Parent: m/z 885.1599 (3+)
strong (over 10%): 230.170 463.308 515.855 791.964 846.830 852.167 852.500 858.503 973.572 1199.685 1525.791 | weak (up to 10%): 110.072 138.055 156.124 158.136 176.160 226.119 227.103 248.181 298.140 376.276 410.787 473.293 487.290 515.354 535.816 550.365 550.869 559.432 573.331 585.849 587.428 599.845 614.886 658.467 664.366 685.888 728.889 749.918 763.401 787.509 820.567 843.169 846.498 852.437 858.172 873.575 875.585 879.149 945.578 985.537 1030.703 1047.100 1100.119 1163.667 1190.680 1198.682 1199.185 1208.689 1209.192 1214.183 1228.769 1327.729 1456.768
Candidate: [TMT6plex]-K[TMT6plex]AEGEPQEES[Phospho]PLK[TMT6plex]SK[TMT6plex]
ID confidence: 99%
PTMs: a TMT 6/10/11-plex tag on the N-terminus, a TMT 6/10/11-plex tag on K1, phosphorylation on S10, a TMT 6/10/11-plex tag on K13 and a TMT 6/10/11-plex tag on K15; Elemental formula: C102[13C]16H198N23[15N]4O38P; Theoretical neutral mass: 2652.4547 Da; Mass error: +1.2 ppm; Intensity explained: 64%; Cleavages seen: 12 of 14; Observed mass: 2652.458 Da; Stretches of unproven order: G4-E5, P11-L12
Explained peaks: [(376.276, "y1"), (463.308, "y2"), (820.567, "y3"), (410.787, "y3 2+"), (1030.703, "y5"), (515.855, "y5 2+"), (587.428, "b1"), (658.467, "b2"), (787.509, "b3"), (973.572, "b5"), (487.290, "b5 2+"), (535.816, "b6 2+"), (1198.682, "b7"), (599.845, "b7 2+"), (1327.729, "b8"), (664.366, "b8 2+"), (1456.768, "b9"), (728.889, "b9 2+"), (550.365, "y6-H3PO4 2+"), (1228.769, "y7-H3PO4"), (614.886, "y7-H3PO4 2+"), (791.964, "y10-H3PO4 2+"), (1525.791, "b10-H3PO4"), (763.401, "b10-H3PO4 2+"), (1047.100, "b13-H3PO4 2+"), (559.432, "a1"), (945.578, "a5"), (852.500, "prec-H3PO4 3+"), (879.149, "prec-H2O 3+"), (226.119, "int PQ"), (227.103, "int EP"), (230.170, "cleaved tag"), (550.869, "y6-H3PO4 2+ isotope")]

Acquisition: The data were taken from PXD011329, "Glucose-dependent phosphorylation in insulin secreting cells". Species sampled: Rattus norvegicus. Experimental condition: strain: INS-1E; material: cell lysate; medium: Krebs-Ringer bicarbonate HEPES buffer; extract: TiO2 phosphopeptide-enriched; multiplexed conditions: high glucose 16.7 mM and low glucose 2.5 mM at 5, 30 and 60 min. The proteins were cleaved with trypsin. Analysis was carried out on LTQ Orbitrap Elite.